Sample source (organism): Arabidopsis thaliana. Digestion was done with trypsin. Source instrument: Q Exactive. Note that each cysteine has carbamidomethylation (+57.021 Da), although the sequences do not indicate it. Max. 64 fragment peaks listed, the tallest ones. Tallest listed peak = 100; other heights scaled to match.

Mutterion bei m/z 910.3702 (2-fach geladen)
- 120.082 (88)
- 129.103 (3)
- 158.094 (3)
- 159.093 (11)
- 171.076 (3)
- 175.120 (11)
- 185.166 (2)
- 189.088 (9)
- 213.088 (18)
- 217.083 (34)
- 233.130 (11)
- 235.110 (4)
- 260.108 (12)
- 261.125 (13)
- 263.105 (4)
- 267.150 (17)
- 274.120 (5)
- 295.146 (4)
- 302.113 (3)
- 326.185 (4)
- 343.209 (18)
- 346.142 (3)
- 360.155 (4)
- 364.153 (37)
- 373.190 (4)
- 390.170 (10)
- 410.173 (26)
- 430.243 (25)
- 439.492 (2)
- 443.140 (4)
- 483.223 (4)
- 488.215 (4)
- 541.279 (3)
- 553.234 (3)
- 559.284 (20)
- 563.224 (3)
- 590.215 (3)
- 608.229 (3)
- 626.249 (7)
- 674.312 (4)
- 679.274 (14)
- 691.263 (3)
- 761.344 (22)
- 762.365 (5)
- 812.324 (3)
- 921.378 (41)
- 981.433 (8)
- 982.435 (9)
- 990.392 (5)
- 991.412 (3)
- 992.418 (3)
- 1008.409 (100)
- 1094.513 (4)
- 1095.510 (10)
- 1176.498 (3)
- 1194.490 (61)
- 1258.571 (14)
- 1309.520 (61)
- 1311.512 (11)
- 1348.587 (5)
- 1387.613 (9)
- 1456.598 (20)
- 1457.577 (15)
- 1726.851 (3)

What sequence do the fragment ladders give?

Precursor m/z = 910.3702, charge = 2+, neutral mass = 1818.726 Da.

y ladder (C-terminus first), start = water + proton (19.018):
y1 175.120: +156.102 = R
y3 343.209: +168.089 = perhaps A + P (order unknown)
y4 430.243: +87.034 = S
y5 559.284: +129.041 = E
y6 674.312: +115.028 = D
y7 761.344: +87.032 = S
y8 921.378: +160.034 = C(+57.02)
y9 1008.409: +87.031 = S
y10 1194.490: +186.081 = W
y11 1309.520: +115.030 = D
y12 1456.598: +147.078 = F
Difference between MH+ and the last y ion: 363.14 = an unresolved gap

For the b series, read from the N-terminus and start from a proton (1.007):
b2 217.083: +216.076 = perhaps D + T, or E + S (order unknown)
b3 364.153: +147.070 = F
b5 626.249: +262.096 = perhaps D + F, or M + M (order unknown)
b6 812.324: +186.075 = W

So far the sequence reads (216.076 Da)FFDWSCSDES(168.089 Da)R, with masses in place of the unread parts.

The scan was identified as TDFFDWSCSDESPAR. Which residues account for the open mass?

The gap of 216.076 is TD, calculated 216.075.
The gap of 168.089 is PA, calculated 168.090.
Its calculated mass is 1818.716 Da, and the precursor gives 1818.726.

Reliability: 0.99
Ions assigned: F immonium at 120.082, y1-NH3 at 158.094, W immonium at 159.093, y1 at 175.120, a2 at 189.088, b2 at 217.083, internal DF-CO at 235.110, internal DF at 263.105, internal FF-CO at 267.150, internal WS at 274.120, internal FF at 295.146, internal DW at 302.113, y3-NH3 at 326.185, y3 at 343.209, b3-H2O at 346.142, b3 at 364.153, internal DFF at 410.173, y4 at 430.243, y5-H2O at 541.279, y5 at 559.284, b5 at 626.249, y6 at 674.312, y7 at 761.344, b6 at 812.324, y8 at 921.378, y9-H2O at 990.392, y9 at 1008.409, y10 at 1194.490, y11 at 1309.520, y12 at 1456.598